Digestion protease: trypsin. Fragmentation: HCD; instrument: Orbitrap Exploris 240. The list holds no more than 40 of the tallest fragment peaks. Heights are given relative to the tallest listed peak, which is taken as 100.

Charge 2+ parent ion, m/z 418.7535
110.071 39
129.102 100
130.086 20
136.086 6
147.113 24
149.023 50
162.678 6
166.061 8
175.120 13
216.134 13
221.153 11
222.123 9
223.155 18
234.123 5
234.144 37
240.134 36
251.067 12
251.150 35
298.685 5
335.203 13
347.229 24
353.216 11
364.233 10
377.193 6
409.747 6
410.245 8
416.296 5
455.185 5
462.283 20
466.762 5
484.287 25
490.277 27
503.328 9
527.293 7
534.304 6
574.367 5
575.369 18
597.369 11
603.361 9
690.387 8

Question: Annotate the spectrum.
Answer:
  110.071 imm(H)
  129.102 y1-H2O
  130.086 y1-NH3
  147.113 y1
  216.134 y2-H2O
  222.123 b2-H2O
  223.155 IH-CO internal
  234.144 y2
  240.134 b2
  251.150 IH internal
  335.203 b3-H2O
  347.229 y3
  353.216 b3
  364.233 IHI internal
  409.747 p-H2O^2+
  462.283 a4
  484.287 y4
  490.277 b4
  575.369 a5
  597.369 y5
  603.361 b5
  690.387 b6

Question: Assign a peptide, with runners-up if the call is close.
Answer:
1. [Gln->pyro-Glu]-QKIHISK (near certain, 99%)

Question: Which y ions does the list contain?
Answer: y1, y2, y3, y4 and y5.

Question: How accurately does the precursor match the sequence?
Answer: Theoretical m/z 418.7531; mass error +1.0 ppm.

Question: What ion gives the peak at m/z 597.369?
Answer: The m/z 597.369 peak is y5, meaning the last 5 residues (IHISK), charge 1+.